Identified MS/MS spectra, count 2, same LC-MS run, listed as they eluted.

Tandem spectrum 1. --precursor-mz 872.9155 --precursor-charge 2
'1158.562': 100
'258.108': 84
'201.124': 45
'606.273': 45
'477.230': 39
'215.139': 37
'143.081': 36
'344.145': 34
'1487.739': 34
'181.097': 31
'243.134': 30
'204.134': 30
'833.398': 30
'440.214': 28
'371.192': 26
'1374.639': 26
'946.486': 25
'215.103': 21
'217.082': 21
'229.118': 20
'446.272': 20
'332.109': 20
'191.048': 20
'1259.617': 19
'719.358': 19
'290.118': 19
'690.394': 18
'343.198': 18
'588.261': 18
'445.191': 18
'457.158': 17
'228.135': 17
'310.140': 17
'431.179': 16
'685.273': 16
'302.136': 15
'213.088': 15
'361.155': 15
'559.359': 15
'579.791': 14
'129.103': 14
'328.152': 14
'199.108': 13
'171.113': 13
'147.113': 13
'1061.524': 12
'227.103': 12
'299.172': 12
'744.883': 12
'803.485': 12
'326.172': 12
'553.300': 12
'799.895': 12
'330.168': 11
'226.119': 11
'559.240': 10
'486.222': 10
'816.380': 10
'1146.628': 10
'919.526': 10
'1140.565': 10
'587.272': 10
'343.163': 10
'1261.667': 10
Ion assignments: 147.113 = y1 | 204.134 = y2 | 477.230 = y5 | 606.273 = y6 | 719.358 = y7 | 833.398 = y8 | 946.486 = y9 | 1061.524 = y10 | 1158.562 = y11 | 579.791 = y11^2+ | 1259.617 = y12 | 1374.639 = y13 | 1487.739 = y14 | 143.081 = b1 | 258.108 = b2 | 371.192 = b3 | 486.222 = b4 | 587.272 = b5 | 129.103 = y1-H2O | 588.261 = y6-H2O | 816.380 = y8-NH3 | 1140.565 = y11-H2O | 343.198 = a3 | 171.113 = int. TP-CO | 181.097 = int. TP-H2O | 199.108 = int. TP | 201.124 = int. DI-CO | 213.088 = int. PD | 215.139 = int. IE-CO | 217.082 = int. DT | 228.135 = int. IN | 229.118 = int. DI | 243.134 = int. IE | 326.172 = int. PDI | 330.168 = int. IDT | 343.163 = int. DIN | 344.145 = int. DID | 440.214 = int. PDIN | 445.191 = int. DIDT | 553.300 = int. PDINI
Best match: (+43.01)-VDIDTPDINIEGSEGK
Confidence: 99%
Other candidates: none
Modifications: carbamylation on the N-terminus
Backbone bonds with an ion: 13 of 15
Species: Homo sapiens

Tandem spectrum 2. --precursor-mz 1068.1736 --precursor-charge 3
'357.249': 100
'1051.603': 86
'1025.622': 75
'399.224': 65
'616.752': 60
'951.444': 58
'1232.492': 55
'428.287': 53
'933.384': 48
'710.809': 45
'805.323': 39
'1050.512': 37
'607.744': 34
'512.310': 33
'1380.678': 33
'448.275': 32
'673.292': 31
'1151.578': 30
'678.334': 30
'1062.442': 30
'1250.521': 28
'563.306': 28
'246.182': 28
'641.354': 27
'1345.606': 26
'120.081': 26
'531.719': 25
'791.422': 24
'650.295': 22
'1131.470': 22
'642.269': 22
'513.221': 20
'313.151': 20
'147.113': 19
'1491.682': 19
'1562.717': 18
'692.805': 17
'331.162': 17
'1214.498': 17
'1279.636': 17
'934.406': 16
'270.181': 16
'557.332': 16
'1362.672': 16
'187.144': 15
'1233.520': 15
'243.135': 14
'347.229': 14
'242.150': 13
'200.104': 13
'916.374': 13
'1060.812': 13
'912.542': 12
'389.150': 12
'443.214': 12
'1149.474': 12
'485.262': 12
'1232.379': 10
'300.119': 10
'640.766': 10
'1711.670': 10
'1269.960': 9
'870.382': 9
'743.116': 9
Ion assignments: 147.113 = y1 | 246.182 = y2 | 347.229 = y3 | 448.275 = y4 | 563.306 = y5 | 678.334 = y6 | 791.422 = y7 | 951.444 = y8 | 1050.512 = y9 | 1151.578 = y10 | 1279.636 = y11 | 1380.678 = y12 | 513.221 = b4 | 642.269 = b5 | 805.323 = b6 | 933.384 = b7 | 1062.442 = b8 | 531.719 = b8^2+ | 1149.474 = b9 | 1250.521 = b10 | 710.809 = b12^2+ | 1562.717 = b14 | 331.162 = y6-NH3^2+ | 934.406 = y8-NH3 | 1362.672 = y12-H2O | 916.374 = b7-NH3 | 1131.470 = b9-H2O | 1232.492 = b10-H2O | 616.752 = b10-H2O^2+ | 1345.606 = b11-H2O | 673.292 = b11-H2O^2+ | 200.104 = int. GAA | 242.150 = int. IGA | 389.150 = int. C(+57.02)LD | 120.081 = imm. F
Best match: (+43.01)-GQFHEYQESTIGAAFLTQTVC(+57.02)LDDTTVK
Confidence: 99%
Other candidates: none
Modifications: carbamylation on the N-terminus and carbamidomethylation on C21
Backbone bonds with an ion: 21 of 27
Species: Homo sapiens

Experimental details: Source organism: Homo sapiens. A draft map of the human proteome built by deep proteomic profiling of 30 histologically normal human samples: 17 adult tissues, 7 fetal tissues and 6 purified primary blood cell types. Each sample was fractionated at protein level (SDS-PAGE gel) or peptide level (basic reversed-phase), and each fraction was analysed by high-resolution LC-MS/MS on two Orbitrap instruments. The protease used was trypsin. Peptide fragmentation: HCD.